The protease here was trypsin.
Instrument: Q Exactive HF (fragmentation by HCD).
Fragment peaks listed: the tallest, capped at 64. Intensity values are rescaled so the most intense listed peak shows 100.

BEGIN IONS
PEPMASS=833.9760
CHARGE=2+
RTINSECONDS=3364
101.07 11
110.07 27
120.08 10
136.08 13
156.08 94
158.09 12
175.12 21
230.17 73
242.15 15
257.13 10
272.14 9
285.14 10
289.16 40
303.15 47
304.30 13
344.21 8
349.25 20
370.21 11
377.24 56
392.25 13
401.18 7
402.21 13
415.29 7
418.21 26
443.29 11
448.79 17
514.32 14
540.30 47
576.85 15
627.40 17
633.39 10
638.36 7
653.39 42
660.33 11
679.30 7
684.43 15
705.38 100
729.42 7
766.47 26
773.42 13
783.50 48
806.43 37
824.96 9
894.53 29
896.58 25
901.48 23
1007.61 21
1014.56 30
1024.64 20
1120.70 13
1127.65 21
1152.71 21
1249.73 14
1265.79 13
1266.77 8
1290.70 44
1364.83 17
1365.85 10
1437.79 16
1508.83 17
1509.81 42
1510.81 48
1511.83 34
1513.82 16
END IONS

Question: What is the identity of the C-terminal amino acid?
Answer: R (arginine).

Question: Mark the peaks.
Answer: 175.12 y1 +R, 289.16 y3 +GG, 418.21 y4 +E, 660.33 y6 +LE, 773.42 y7 +L, 901.48 y8 +Q, 1014.56 y9 +I, 1127.65 y10 +I, 1290.70 y11 +Y, 377.24 b1 +(tmt)-F, 540.30 b2 +Y, 653.39 b3 +I, 766.47 b4 +I, 894.53 b5 +Q, 1007.61 b6 +L, 1120.70 b7 +L, 1249.73 b8 +E, 158.09 y1-NH3, 272.14 y3-NH3, 401.18 y4-NH3, 349.25 a1, 824.96 precursor-H2O 2+, 101.07 immonium Q, 120.08 immonium F, 136.08 immonium Y, 230.17 whole tag

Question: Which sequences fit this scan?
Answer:
1. (tmt)-FYIIQLLEEGGR, 0.99